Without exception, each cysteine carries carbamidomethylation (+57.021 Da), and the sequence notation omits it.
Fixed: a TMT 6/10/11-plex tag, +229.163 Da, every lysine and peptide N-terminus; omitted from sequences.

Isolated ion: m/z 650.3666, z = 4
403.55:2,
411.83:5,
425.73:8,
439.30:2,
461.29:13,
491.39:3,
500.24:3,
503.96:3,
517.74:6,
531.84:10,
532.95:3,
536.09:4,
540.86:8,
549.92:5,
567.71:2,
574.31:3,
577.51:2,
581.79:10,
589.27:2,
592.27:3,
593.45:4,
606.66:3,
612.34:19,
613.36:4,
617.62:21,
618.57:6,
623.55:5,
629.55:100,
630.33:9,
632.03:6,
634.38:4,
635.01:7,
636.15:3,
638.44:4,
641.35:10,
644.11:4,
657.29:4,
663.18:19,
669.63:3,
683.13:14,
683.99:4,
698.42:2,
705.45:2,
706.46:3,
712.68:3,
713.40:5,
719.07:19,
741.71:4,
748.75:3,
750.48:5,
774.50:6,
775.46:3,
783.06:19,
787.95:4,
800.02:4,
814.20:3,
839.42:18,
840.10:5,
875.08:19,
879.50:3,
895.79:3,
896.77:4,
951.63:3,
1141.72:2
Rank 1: IGPDTHAIQAMGDKIESK, almost certain, 99%
Mods: only the fixed ones
Chemical formula: C105[13C]12H195N26[15N]3O34S
Monoisotopic mass: 2597.4456 Da
Intensity explained: 61%
Cleavages seen: 11 of 17
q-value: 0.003
Protein: Propionyl-CoA carboxylase alpha chain, mitochondrial (Pcca, P14882)
Protein positions: 173-190
Measured neutral mass: 2597.437 Da
Residues the ladder does not order: I1-D4, G12-D13, E16-K18
Explained peaks:
mz,ion
592.27,y3
705.45,y4
531.84,y5^2
719.07,y9^2
783.06,y10^2
839.42,y11^2
875.08,y12^2
629.55,y13^3
663.18,y14^3
612.34,b4
713.40,b5
461.29,b7^2
581.79,b9^2
617.62,b10^2
683.13,b11^2
574.31,y3-H2O
613.36,b4 iso1

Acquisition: Sample source (organism): Rattus norvegicus. Experimental condition: strain: Han Wistar (RjHan:WI); time: 12 weeks on diet; diet: CDAA and CSAA animals mixed in one TMT plex. Protease: trypsin. Instrument: Orbitrap Fusion Lumos; fragmentation: CID. Fragment m/z values are accurate only to about 0.5.